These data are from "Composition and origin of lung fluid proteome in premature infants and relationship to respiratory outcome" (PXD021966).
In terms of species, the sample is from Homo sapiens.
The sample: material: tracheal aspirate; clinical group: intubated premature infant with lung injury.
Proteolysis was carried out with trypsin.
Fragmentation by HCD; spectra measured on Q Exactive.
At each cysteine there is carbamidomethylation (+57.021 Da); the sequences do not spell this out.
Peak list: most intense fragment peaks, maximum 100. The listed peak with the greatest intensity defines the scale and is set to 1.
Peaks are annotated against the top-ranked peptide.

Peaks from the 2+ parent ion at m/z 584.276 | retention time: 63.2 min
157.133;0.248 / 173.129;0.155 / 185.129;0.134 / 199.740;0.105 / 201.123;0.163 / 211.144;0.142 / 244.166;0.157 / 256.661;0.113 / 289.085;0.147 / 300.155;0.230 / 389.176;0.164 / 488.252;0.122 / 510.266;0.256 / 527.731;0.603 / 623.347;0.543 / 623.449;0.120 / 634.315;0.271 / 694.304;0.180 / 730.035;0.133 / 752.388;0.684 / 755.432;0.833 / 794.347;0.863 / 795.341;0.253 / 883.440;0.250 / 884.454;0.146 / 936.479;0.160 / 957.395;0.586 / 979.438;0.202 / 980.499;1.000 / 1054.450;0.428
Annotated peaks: y4 = 634.315, y5 +C = 794.347, y6 +Y = 957.395, y7 +P = 1054.450, y7^2 = 527.731, b2 +LP = 211.144
Putative peptide: LPYCWLCR - 99%
Chemical formula: C53H78N14O12S2
Share of listed intensity explained: 31%
Source protein: Pulmonary surfactant-associated protein B (SFTPB, P07988)
Residues: 205-212
Taxon: Homo sapiens
Peptide ends: one end was not made by the enzyme
Stretches of unproven order: W5-R8